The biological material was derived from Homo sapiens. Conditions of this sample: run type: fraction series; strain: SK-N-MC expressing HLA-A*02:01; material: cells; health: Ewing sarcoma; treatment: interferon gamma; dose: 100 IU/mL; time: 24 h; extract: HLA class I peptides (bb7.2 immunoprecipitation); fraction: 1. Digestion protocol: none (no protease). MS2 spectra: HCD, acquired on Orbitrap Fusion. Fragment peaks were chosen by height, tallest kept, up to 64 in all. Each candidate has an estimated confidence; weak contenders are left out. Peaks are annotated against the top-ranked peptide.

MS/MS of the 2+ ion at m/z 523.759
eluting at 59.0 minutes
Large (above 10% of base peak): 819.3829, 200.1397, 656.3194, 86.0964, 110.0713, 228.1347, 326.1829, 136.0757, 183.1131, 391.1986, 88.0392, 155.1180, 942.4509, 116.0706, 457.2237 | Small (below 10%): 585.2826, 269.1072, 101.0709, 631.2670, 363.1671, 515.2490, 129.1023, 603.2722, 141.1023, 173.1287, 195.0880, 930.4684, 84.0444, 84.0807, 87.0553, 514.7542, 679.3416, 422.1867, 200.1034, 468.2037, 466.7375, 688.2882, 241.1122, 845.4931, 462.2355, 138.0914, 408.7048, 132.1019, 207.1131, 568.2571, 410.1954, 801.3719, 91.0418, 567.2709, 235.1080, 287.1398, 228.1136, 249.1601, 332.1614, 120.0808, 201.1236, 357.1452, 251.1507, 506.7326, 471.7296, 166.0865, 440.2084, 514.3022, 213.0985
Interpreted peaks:
132.1019  y1 +L
326.1829  y3 +HG
457.2237  y4 +M
585.2826  y5 +Q
656.3194  y6 +A
819.3829  y7 +Y
410.1954  y7(2+)
466.7375  y8(2+) +L
228.1347  b2 +NL
391.1986  b3 +Y
462.2355  b4 +A
568.2571  y5-NH3
87.0553  a1
200.1397  a2
514.7542  precursor-H2O(2+)
515.2490  precursor-NH3(2+)
195.0880  internal-HG
200.1034  internal-AQ
207.1131  internal-YA-CO
235.1080  internal-YA
241.1122  internal-MH-CO
269.1072  internal-MH
363.1671  internal-YAQ
468.2037  internal-AQMH
84.0444  Q-NH3 immonium
86.0964  L/I immonium
101.0709  Q immonium
110.0713  H immonium
136.0757  Y immonium
What it could be:
1. NLYAQMHGL | near certain
Elemental formula: C46H71N13O13S
Theoretical neutral mass: 1045.5015 Da
Share of listed intensity explained: 74%
Backbone bonds with an ion: 7 of 8
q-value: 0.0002
Protein: Ubiquitin-like modifier-activating enzyme 7 (UBA7, P41226)
Precursor neutral mass: 1045.503 Da